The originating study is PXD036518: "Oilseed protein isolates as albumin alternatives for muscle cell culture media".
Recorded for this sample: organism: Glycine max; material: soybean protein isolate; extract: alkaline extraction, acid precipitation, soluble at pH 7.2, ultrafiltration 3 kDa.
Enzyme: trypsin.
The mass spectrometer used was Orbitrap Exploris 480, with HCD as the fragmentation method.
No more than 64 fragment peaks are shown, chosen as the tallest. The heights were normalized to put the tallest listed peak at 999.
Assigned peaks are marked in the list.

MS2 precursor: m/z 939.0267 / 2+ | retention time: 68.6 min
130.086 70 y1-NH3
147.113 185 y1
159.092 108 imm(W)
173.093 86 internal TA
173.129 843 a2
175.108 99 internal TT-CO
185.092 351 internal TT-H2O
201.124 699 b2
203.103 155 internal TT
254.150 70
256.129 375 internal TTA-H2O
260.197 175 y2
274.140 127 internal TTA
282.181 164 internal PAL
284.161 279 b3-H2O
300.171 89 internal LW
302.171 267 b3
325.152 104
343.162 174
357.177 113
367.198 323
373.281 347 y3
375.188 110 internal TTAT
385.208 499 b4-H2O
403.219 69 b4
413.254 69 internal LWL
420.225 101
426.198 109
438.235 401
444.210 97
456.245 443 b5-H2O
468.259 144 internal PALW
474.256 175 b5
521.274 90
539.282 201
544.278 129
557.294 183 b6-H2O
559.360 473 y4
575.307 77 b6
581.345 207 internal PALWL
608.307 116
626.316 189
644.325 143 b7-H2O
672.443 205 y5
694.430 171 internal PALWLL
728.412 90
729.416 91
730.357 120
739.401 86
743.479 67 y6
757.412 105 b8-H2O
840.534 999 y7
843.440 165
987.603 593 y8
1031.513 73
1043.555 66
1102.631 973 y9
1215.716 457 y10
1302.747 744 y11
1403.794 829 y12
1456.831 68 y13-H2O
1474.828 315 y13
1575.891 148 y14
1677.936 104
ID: SITTATSLDFPALWLLK
Certainty: 99%
PTMs: none; Elemental formula: C89H141N19O25; Mass error: +2.3 ppm; Explained intensity: 81%; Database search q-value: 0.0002; Protein match: Glycinin G2 (GY2, P04405); Location: 330-346; Species: Glycine max